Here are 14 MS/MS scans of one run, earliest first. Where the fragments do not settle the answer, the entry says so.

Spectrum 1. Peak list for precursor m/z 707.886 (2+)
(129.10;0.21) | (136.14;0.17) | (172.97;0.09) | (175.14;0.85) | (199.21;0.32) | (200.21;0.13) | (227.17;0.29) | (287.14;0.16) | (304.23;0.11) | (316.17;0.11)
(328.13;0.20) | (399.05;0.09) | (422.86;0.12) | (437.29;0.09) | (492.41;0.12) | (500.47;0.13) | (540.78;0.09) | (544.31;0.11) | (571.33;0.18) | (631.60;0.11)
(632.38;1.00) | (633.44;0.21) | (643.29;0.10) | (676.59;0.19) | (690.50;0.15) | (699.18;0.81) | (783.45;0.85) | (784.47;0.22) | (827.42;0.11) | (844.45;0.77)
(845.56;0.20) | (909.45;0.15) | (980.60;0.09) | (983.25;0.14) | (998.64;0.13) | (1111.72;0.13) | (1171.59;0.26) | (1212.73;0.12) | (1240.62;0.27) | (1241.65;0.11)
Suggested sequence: LLTSRPDGASLER [99%]
Theoretical neutral mass: 1413.7576 Da
Fragment matches: 175.14 [y1] | 199.21 [a2] | 227.17 [b2] | 287.14 [y2-NH3] | 304.23 [y2] | 328.13 [b3] | 422.86 [y8^2] | 544.31 [y10^2] | 571.33 [b5] | 632.38 [y6] | 633.44 [y6 13C] | 699.18 [precursor-H2O^2] | 783.45 [b7] | 784.47 [b7 13C] | 827.42 [y8-NH3] | 844.45 [y8] | 845.56 [y8 13C] | 980.60 [b10-H2O] | 998.64 [b10] | 1111.72 [b11] | 1171.59 [y11-NH3] | 1240.62 [b12] | 1241.65 [b12 13C]

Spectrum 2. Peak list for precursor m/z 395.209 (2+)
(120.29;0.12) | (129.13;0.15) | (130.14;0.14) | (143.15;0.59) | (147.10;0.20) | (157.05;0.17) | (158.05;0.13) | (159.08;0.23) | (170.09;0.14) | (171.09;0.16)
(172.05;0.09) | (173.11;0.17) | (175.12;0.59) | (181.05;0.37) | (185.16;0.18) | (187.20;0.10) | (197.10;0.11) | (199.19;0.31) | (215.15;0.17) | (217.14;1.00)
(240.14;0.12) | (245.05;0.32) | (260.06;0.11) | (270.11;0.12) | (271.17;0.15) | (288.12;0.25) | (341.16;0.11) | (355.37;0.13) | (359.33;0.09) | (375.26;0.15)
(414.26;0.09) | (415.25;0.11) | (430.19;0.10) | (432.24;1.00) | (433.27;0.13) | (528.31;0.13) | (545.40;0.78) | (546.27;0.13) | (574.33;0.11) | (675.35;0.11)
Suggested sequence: DELGSIR [99%]
Theoretical neutral mass: 788.4028 Da
Fragment matches: 157.05 [y1-H2O] | 175.12 [y1] | 217.14 [a2] | 245.05 [b2] | 270.11 [y2-H2O] | 271.17 [y2-NH3] | 288.12 [y2] | 375.26 [y3] | 414.26 [y4-H2O] | 415.25 [b4 or y4-NH3] | 432.24 [y4] | 433.27 [y4 13C] | 528.31 [y5-NH3] | 545.40 [y5] | 546.27 [y5 13C]

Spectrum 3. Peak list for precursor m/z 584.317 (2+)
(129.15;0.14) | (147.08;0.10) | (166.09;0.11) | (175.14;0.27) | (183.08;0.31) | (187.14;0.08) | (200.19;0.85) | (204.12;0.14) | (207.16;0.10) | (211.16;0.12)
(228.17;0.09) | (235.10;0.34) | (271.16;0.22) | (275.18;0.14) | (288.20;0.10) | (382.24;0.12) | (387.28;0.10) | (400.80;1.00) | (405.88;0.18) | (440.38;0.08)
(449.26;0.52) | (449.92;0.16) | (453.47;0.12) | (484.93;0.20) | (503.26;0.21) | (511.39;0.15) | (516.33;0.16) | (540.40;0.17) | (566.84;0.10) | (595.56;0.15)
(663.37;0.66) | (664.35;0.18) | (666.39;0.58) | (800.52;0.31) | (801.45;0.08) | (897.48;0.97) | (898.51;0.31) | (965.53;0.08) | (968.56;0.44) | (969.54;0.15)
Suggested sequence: AQAPHFEVIR [99%]
Theoretical neutral mass: 1166.6196 Da
Fragment matches: 175.14 [y1] | 183.08 [b2-NH3] | 200.19 [b2] | 271.16 [b3] | 288.20 [y2] | 387.28 [y3] | 400.80 [y6^2] | 440.38 [y7-H2O^2] | 449.26 [y7^2] | 484.93 [y8^2] | 516.33 [y4] | 663.37 [y5] | 664.35 [y5 13C] | 800.52 [y6] | 801.45 [y6 13C] | 897.48 [y7] | 898.51 [y7 13C] | 965.53 [a9] | 968.56 [y8] | 969.54 [y8 13C]

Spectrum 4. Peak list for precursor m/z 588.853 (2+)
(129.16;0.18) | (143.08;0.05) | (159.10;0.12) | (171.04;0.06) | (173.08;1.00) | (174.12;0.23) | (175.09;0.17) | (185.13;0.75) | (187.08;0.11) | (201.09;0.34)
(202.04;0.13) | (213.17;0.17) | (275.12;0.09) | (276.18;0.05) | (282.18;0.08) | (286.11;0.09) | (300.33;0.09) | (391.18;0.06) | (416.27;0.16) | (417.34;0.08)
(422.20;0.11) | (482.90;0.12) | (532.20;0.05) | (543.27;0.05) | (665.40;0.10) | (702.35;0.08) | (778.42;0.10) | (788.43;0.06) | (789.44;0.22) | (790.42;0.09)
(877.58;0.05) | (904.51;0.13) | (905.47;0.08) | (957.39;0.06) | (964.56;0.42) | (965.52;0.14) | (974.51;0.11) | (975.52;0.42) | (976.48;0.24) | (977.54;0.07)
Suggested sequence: LVSVINEFKK [99%]
Theoretical neutral mass: 1175.6914 Da
Fragment matches: 129.16 [y1-H2O] | 185.13 [a2] | 213.17 [b2] | 275.12 [y2] | 282.18 [b3-H2O] | 300.33 [b3] | 422.20 [y3] | 482.90 [y8^2] | 532.20 [y9^2] | 665.40 [y5] | 778.42 [y6] | 877.58 [y7] | 964.56 [y8] | 965.52 [y8 13C]

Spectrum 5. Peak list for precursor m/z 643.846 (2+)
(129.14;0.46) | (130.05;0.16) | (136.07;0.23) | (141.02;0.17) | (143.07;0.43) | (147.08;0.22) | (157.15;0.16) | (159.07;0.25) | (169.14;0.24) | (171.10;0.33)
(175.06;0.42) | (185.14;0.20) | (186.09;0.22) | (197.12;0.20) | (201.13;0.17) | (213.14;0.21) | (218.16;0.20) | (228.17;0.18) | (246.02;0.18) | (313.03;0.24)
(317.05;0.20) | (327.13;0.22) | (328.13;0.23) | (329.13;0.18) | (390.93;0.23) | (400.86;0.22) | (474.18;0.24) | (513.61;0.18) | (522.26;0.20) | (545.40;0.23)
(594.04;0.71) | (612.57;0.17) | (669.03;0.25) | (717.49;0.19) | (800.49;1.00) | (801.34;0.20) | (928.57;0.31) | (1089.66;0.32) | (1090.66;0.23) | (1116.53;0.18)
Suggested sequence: AVTSGAPSAAWLR [99%]
Theoretical neutral mass: 1285.6779 Da
Fragment matches: 143.07 [a2] | 157.15 [y1-H2O] | 159.07 [immonium W] | 171.10 [b2] | 175.06 [y1] | 400.86 [y7^2] | 474.18 [y3] | 545.40 [y4] | 800.49 [y7] | 801.34 [y7 13C] | 928.57 [y9] | 1116.53 [y11]

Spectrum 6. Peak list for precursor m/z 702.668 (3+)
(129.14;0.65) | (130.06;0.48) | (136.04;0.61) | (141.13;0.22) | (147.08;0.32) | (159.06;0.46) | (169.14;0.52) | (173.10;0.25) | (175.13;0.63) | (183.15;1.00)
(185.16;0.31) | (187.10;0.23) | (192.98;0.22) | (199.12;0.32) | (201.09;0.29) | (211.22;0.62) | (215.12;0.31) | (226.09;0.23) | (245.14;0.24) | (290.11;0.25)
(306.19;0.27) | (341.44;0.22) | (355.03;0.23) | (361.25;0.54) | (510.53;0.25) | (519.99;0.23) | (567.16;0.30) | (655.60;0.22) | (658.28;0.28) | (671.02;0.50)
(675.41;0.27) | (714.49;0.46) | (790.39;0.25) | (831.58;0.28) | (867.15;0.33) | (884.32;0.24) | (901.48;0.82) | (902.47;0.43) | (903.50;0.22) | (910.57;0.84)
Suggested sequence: PLYAAYGSNMHPEQMLQR [99%]
Theoretical neutral mass: 2104.9823 Da
Fragment matches: 136.04 [immonium Y] | 175.13 [y1] | 183.15 [a2] | 211.22 [b2] | 519.99 [y8^2] | 658.28 [y5-NH3] | 675.41 [y5] | 714.49 [y12^2] | 831.58 [y14^2] | 867.15 [y15^2] | 901.48 [y7]

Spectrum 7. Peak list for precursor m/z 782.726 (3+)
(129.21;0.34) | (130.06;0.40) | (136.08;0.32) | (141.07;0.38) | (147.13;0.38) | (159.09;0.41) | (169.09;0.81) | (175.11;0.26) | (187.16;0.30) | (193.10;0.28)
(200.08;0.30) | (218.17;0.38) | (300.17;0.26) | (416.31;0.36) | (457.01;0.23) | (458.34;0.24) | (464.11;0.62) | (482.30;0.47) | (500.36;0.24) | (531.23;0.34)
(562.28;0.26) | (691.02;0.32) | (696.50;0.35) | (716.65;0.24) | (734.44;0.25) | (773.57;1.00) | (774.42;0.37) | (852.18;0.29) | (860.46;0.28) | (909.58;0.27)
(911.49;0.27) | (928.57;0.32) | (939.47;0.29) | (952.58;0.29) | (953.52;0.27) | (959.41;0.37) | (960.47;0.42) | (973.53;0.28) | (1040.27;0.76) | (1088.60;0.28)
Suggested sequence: APVPFLHHSSWQVDDVDAIGR [90%]
Theoretical neutral mass: 2345.1553 Da
Fragment matches: 141.07 [a2] | 159.09 [immonium W] | 169.09 [b2] | 175.11 [y1] | 416.31 [y4] | 531.23 [y5] | 734.44 [a7] | 860.46 [y8] | 959.41 [y9] | 1040.27 [y18^2]

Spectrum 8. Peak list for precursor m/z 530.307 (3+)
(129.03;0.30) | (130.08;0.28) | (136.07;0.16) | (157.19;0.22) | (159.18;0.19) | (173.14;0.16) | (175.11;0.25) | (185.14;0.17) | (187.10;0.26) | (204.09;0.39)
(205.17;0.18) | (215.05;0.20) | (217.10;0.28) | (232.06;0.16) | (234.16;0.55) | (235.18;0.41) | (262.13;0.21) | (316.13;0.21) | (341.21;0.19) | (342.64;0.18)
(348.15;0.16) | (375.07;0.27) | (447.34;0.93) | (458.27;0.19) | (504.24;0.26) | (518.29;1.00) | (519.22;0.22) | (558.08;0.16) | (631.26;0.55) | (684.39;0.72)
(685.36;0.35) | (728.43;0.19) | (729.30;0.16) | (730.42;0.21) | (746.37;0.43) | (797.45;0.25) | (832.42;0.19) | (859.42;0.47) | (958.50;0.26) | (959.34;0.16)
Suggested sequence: ELPHVLGIVLAGGEGK [90%]
Theoretical neutral mass: 1587.8984 Da
Fragment matches: 129.03 [y1-H2O] | 187.10 [y2-NH3] | 204.09 [y2] | 215.05 [a2] | 316.13 [y3-NH3 or y7^2] | 447.34 [y5] | 518.29 [y6] | 519.22 [y6 13C] | 631.26 [y7] | 684.39 [b14-H2O^2] | 728.43 [b7-H2O] | 730.42 [y8 or y15^2] | 746.37 [b7] | 859.42 [b8] | 958.50 [b9] | 959.34 [b9 13C]

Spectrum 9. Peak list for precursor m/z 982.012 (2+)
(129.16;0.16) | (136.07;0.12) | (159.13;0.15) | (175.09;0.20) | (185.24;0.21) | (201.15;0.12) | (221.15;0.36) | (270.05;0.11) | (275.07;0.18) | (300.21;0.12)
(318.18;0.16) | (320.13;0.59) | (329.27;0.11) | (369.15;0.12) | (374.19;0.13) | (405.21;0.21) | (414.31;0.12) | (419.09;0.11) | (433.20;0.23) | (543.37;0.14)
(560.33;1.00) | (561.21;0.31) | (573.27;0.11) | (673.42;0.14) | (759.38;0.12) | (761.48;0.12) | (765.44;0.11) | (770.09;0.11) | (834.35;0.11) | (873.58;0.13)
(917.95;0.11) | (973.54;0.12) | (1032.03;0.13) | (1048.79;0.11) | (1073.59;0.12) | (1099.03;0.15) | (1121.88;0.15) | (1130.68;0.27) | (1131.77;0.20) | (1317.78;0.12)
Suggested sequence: YGVIVDWGTGELLPNTTK [90%]
Theoretical neutral mass: 1962.0098 Da
Fragment matches: 129.16 [y1-H2O] | 159.13 [immonium W] | 221.15 [b2] | 320.13 [b3] | 405.21 [a4] | 433.20 [b4] | 543.37 [y5-NH3] | 560.33 [y5] | 561.21 [y5 13C] | 673.42 [y6] | 1073.59 [y10] | 1130.68 [y11] | 1131.77 [y11 13C]

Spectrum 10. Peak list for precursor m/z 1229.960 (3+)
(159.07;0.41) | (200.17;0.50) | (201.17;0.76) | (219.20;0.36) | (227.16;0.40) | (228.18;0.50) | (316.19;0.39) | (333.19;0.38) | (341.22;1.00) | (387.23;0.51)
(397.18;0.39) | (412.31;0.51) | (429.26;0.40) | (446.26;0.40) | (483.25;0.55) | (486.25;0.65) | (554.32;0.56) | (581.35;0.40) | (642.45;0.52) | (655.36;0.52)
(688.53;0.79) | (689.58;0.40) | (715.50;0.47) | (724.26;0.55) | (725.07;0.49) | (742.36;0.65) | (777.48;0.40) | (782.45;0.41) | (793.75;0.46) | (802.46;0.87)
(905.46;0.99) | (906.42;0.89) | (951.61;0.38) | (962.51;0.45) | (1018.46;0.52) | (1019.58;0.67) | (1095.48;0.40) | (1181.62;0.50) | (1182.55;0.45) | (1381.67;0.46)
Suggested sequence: EAVDAILTHPTVQAVGFVGSSDIAQYIYSTAAAHGK [90%]
Theoretical neutral mass: 3686.8580 Da
Fragment matches: 201.17 [b2] | 341.22 [y3] | 397.18 [b4-H2O] | 412.31 [y4] | 483.25 [y5] | 486.25 [b5] | 554.32 [y6] | 581.35 [b6-H2O] | 655.36 [y7] | 688.53 [b13^2] | 742.36 [y8] | 905.46 [y9] | 1018.46 [y10] | 1181.62 [y11] | 1182.55 [y11 13C]

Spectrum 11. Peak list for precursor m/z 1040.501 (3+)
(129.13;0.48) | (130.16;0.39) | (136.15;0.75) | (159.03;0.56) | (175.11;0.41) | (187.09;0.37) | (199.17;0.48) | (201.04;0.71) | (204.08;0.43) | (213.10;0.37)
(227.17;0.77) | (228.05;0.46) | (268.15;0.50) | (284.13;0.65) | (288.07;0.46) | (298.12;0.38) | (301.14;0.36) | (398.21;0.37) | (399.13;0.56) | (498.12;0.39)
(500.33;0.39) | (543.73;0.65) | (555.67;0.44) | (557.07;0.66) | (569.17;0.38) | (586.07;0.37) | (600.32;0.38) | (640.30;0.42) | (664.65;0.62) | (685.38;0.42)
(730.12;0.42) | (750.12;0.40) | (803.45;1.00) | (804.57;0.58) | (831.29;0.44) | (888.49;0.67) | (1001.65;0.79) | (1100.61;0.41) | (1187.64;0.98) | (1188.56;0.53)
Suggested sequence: LIAEPWDVGEGGYQVGNFPGLWTEWNGK [60%] / other [40%]
Fragment matches: 129.13 [y1-H2O] | 136.15 [immonium Y] | 159.03 [immonium W] | 199.17 [a2] | 204.08 [y2] | 227.17 [b2] | 298.12 [b3] | 1100.61 [b21^2] | 1187.64 [y10] | 1188.56 [y10 13C]

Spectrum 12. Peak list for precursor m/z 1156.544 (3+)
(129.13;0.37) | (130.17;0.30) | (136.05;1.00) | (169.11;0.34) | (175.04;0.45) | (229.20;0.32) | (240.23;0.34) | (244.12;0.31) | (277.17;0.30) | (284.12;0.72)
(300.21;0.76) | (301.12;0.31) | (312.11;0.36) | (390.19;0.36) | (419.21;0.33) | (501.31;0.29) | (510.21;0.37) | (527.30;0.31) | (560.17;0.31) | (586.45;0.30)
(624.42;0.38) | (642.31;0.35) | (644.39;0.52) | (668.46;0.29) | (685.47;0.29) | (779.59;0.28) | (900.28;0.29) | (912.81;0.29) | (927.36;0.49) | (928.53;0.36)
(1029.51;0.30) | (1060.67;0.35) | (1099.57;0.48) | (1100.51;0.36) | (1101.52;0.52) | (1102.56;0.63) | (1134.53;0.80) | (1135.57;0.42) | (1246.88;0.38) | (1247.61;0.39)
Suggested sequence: WSPASIADVTQADIDAYFVPADPELEFEKEN [60%] / other [40%]
Fragment matches: 136.05 [immonium Y] | 390.19 [y3] | 501.31 [y4-H2O or a5] | 642.31 [b6] | 685.47 [a7] | 927.36 [b9] | 928.53 [b9 13C] | 1134.53 [y9] | 1135.57 [y9 13C]

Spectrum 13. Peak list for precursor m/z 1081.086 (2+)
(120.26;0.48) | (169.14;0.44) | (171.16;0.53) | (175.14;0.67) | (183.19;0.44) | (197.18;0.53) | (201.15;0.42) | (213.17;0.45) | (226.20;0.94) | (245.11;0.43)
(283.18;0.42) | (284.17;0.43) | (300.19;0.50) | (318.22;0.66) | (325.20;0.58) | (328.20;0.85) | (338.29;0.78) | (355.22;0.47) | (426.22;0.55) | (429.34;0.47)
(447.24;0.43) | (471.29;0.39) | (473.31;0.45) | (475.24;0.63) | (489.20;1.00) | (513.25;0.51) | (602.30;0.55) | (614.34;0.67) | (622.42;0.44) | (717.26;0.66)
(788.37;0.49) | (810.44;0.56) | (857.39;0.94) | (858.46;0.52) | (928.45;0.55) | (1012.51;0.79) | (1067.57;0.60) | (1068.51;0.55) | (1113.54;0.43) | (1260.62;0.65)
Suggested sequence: IGFVPQGIGADLIATIEGFSR [60%] / other [40%]
Fragment matches: 120.26 [immonium F] | 171.16 [b2] | 175.14 [y1] | 300.19 [b3-H2O] | 318.22 [b3]

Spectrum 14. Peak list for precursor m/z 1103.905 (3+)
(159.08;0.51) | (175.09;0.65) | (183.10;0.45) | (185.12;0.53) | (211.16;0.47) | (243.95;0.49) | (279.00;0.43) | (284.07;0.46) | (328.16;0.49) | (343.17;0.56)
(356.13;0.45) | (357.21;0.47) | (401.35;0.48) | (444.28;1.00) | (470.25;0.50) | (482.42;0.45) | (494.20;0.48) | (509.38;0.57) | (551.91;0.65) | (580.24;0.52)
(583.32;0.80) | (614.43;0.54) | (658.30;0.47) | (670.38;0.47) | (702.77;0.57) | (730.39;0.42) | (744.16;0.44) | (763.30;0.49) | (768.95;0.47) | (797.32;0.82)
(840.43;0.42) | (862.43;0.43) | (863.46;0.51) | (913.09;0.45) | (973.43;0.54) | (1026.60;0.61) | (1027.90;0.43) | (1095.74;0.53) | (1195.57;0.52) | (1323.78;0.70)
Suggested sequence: SSIPAADDVLDPDEAVYDLPTVADILGIPVTK [60%] / other [40%]
Fragment matches: 175.09 [b2] | 444.28 [y4] | 614.43 [y6] | 840.43 [y8] | 1026.60 [y10] | 1323.78 [y13]

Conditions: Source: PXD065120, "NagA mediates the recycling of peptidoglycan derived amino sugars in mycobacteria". Species sampled: Mycolicibacterium smegmatis. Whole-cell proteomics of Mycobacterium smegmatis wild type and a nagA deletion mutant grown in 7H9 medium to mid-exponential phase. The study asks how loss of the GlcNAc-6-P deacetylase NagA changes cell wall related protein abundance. Sample conditions: material: whole cells; medium: Middlebrook 7H9; time: mid-exponential phase (OD600 0.8); genotype: nagA deletion mutant. Protein cleavage by trypsin. For these measurements the instrument was Orbitrap Fusion. Expect fragment mass errors of up to 0.5 m/z.